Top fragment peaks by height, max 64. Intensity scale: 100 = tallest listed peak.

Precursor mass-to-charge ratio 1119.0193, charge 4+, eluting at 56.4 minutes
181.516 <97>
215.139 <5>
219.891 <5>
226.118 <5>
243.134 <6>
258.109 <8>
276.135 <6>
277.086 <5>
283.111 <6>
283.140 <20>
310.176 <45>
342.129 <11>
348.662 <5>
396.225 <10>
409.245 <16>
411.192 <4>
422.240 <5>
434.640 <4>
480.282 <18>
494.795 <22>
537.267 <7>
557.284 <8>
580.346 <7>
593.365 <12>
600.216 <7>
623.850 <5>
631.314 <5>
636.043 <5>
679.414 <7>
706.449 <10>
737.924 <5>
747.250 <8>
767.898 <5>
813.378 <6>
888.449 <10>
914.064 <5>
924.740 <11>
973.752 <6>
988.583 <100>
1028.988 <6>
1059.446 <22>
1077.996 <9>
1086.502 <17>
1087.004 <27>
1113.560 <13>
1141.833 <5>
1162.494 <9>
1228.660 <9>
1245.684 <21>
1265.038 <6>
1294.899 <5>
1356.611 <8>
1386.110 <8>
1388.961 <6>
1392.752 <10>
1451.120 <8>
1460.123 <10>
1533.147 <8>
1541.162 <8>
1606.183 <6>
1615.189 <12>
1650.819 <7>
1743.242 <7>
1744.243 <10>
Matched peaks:
310.18: y2
409.25: y3
480.28: y4
593.37: y5
706.45: y6
988.58: y9
494.80: y9++
1245.68: y11
1392.75: y12
243.13: b2
631.31: b5
888.45: b7
1113.56: b9
557.28: b9++
767.90: b13++
1028.99: b17++
1086.50: b18++
1386.11: b23++
1541.16: b25++
1743.24: b28++
1162.49: b28+++
1228.66: y11-NH3
1078.00: b18-NH3++
1451.12: b24-NH3++
1606.18: b26-NH3++
215.14: a2
226.12: int. PQ
258.11: int. QE
276.14: int. FQ
277.09: int. EM[Oxidation]
283.14: int. PGQ
342.13: int. DPE
396.23: int. PGQL
422.24: int. PPNL
537.27: int. PPNLD
580.35: int. PGQLLA
600.22: int. PEDEE
747.25: int. PEDEEM[Oxidation]
1087.00: b18++ M+1
Shortlist: {"EIMKEKEPQPPNLDFEMDPEDEEM[Oxidation]YFQEPGQLLAVYK": "90%"}
Modifications: oxidation on M24 | Chemical formula: C199H298N44O67S3 | Calculated monoisotopic mass: 4472.0426 Da | Error: +1.2 ppm | Share of listed intensity explained: 66% | Neutral mass: 4472.048 Da | Stretches of unproven order: E1-I2, M3-E5, K6-E7, P8-Q9, P10-L13, D14-M17, P19-E23, M24-Y25, Q27-E28, P29-Q31, Y36-K37

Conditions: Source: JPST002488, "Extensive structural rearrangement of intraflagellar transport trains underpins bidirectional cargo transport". The sample was prepared from Chlamydomonas reinhardtii. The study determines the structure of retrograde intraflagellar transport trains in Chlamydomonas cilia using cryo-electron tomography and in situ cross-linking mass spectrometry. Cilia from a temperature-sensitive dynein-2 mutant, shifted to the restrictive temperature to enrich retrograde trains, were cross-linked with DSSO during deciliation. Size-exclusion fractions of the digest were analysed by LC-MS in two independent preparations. The sample: strain: CC-4422 (dhc1b-3, mt+); genotype: dhc1b-3 temperature-sensitive dynein-2 heavy chain mutant; material: cilia; treatment: 34 °C for 10 hours, in situ DSSO cross-linking; medium: Tris-acetate-phosphate (TAP); extract: DSSO cross-linked peptides, size exclusion chromatography fraction; fraction: SEC B2. The digesting enzyme was trypsin. Instrument of acquisition: Orbitrap Eclipse.